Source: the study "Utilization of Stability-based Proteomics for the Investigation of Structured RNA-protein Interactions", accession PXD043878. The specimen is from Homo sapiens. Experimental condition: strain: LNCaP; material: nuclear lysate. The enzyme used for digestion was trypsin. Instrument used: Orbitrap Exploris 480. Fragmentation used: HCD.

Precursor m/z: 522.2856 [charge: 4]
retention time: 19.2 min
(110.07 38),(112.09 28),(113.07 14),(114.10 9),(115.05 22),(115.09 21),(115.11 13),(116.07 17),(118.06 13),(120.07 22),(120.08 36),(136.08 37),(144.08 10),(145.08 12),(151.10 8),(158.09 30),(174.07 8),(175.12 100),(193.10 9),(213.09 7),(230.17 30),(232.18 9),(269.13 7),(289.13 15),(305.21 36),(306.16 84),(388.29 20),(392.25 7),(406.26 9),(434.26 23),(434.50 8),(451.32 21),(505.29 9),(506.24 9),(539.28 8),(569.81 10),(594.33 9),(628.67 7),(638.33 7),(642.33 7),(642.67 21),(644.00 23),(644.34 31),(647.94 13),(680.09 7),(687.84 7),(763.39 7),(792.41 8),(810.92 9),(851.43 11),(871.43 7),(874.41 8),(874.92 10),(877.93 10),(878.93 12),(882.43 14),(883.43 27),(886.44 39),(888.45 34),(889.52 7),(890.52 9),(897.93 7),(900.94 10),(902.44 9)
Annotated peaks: {"y1 +R": 175.12, "y2 +M": 306.16, "y4 +AE": 506.24, "y6^2 +AK[TMTpro]": 505.29, "y7^2 +E": 569.81, "b1 +[TMTpro]-E": 434.26, "b4 +TQE": 792.41, "b6^2 +RE": 539.28, "b10^3": 594.33, "y1-17": 158.09, "y2-17": 289.13, "a1": 406.26, "imm. R-17": 112.09, "cleaved tag": 305.21}
Putative peptide: [TMTpro]-ETQEREAK[TMTpro]AEMR
Estimated confidence: almost certain, 99%
Mods: a TMTpro tag on the N-terminus and a TMTpro tag on K8 | Molecular formula: C74[13C]14H150N22[15N]4O29S | Monoisotopic mass: 2085.1134 Da | Precursor error: -0.0 ppm | Share of listed intensity explained: 33% | Backbone bonds with an ion: 7 of 11 | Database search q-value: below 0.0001 | Species: Homo sapiens | Measured neutral mass: 2085.113 Da